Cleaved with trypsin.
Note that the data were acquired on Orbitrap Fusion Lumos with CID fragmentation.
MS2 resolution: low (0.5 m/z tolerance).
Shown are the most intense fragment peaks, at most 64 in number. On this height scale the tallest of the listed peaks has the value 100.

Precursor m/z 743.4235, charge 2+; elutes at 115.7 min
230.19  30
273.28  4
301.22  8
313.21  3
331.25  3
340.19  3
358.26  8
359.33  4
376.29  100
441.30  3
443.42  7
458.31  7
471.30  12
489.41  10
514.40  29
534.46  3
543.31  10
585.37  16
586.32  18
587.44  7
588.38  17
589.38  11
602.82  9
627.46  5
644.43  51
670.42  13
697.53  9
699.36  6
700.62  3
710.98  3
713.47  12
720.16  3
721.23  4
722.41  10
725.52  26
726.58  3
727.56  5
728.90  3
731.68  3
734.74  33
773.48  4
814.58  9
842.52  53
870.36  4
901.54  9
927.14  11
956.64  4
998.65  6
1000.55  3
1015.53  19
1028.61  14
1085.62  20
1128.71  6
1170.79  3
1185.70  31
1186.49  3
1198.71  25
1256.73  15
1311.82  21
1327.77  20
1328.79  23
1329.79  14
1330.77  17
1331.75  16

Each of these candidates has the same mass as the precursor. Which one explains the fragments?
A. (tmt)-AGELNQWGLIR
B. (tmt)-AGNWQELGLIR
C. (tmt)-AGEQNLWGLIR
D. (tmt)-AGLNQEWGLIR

It's D: (tmt)-AGLNQEWGLIR. Matches (b and y ions) = 12 for A, 10 for B, 12 for C and 17 for D.

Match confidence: very high, 99%
Fragment assignments: 458.31 [y4], 644.43 [y5], 773.48 [y6], 901.54 [y7], 1015.53 [y8], 1128.71 [y9], 1185.70 [y10], 301.22 [b1], 358.26 [b2], 471.30 [b3], 585.37 [b4], 713.47 [b5], 842.52 [b6], 1028.61 [b7], 1085.62 [b8], 1198.71 [b9], 1311.82 [b10], 441.30 [y4-NH3], 627.46 [y5-NH3], 998.65 [y8-NH3], 340.19 [b2-H2O], 273.28 [a1], 443.42 [a3], 1000.55 [a7], 1170.79 [a9], 734.74 [precursor-H2O^2]